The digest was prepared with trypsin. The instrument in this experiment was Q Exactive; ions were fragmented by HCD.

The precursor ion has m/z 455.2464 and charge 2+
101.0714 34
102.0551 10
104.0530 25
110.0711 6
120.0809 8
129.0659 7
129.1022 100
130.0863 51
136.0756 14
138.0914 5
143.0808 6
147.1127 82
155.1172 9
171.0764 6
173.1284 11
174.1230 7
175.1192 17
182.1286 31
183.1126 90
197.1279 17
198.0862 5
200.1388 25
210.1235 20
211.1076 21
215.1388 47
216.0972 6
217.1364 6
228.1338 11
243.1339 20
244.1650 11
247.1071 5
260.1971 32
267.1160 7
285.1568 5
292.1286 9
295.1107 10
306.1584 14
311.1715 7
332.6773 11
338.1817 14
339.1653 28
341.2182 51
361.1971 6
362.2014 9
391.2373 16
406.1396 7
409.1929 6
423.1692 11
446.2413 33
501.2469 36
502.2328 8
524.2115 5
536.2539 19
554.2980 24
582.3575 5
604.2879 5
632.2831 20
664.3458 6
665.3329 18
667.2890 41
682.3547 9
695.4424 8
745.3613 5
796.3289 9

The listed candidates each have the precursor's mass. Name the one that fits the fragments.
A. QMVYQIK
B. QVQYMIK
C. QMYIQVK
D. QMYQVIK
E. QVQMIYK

QVQYMIK, candidate B. Matched b and y ions: 2 for A, 6 for B, 4 for C, 4 for D and 4 for E.

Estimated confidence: 99%
Interpreted peaks:
y1 147.1127
y2 260.1971
y3 391.2373
y4 554.2980
y5 682.3547
b2 228.1338
y1-H2O 129.1022
y1-NH3 130.0863
y5-NH3 665.3329
b2-H2O 210.1235
b2-NH3 211.1076
b3-H2O 338.1817
b3-NH3 339.1653
b4-H2O 501.2469
b4-NH3 502.2328
b5-H2O 632.2831
b6-H2O 745.3613
a1 101.0714
a2 200.1388
prec-H2O^2 446.2413
int(YM-CO) 267.1160
int(QY) 292.1286
int(YM) 295.1107
int(QYM) 423.1692
int(QYMI) 536.2539
immonium M 104.0530
immonium Y 136.0756